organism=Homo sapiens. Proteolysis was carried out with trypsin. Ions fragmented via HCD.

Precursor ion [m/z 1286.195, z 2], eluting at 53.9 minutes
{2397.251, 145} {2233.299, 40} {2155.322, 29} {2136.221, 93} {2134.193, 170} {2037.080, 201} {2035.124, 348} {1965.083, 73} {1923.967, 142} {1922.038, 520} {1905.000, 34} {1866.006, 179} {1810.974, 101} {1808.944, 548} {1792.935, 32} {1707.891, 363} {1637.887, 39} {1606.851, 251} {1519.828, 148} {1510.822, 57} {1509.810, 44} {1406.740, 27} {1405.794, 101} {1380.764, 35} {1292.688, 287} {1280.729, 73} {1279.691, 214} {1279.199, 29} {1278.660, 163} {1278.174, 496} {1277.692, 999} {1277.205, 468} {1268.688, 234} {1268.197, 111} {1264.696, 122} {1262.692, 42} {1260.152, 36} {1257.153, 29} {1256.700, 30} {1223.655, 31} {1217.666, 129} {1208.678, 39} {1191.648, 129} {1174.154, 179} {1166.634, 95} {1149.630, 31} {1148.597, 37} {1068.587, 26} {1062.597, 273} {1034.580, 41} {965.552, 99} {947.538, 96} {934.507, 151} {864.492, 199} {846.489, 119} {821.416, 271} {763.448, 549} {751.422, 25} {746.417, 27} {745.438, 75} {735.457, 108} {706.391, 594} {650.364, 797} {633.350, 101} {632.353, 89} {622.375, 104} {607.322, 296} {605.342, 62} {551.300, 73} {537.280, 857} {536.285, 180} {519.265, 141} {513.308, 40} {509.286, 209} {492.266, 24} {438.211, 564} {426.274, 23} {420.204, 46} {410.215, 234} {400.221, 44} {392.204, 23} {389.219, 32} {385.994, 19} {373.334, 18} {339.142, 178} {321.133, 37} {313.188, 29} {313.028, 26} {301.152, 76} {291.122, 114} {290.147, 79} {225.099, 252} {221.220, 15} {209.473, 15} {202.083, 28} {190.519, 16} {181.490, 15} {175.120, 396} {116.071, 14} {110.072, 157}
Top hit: HSNVVILTTSNITEKIDVAFVDR
Conf.: 99%
PTMs: none
Elemental formula: C113H187N31O37
Theoretical neutral mass: 2570.3704 Da
Backbone bonds with an ion: 22 of 22
Identified fragments: imm(H) (110.07); y1 (175.12); internal SN (202.08); b2 (225.10); y2 (290.15); internal SNV (301.15); internal NVV (313.19); b3-H2O (321.13); b3 (339.14); y3 (389.22); internal SNVV (400.22); a4 (410.22); b4-H2O (420.20); internal NVVI (426.27); b4 (438.21); a5 (509.29); b5-H2O (519.27); y4 (536.29); b5 (537.28); y5 (607.32); b6-H2O (632.35); b6 (650.36); y6 (706.39); a7 (735.46); b7-H2O (745.44); b7-NH3 (746.42); b7 (763.45); y7 (821.42); b8-H2O (846.49); b8 (864.49); y8 (934.51); b9-H2O (947.54); b9 (965.55); b10-H2O (1034.58); y9 (1062.60); b11-H2O (1148.60); b11 (1166.63); y21^2+ (1174.15); y10 (1191.65); y22-H2O^2+ (1208.68); y22^2+ (1217.67); b12-NH3 (1262.69); precursor-H2O^2+ (1277.21); precursor-NH3^2+ (1277.69); b12 (1279.69); y11 (1292.69); b13 (1380.76); y12 (1405.79); b14 (1509.81); b14 isotope (1510.82); y13 (1519.83); y14 (1606.85); b15 (1637.89); y15 (1707.89); y16 (1808.94); b17 (1866.01); y17-NH3 (1905.00); y17 (1922.04); b18 (1965.08); y18 (2035.12); y19 (2134.19); b22 (2397.25)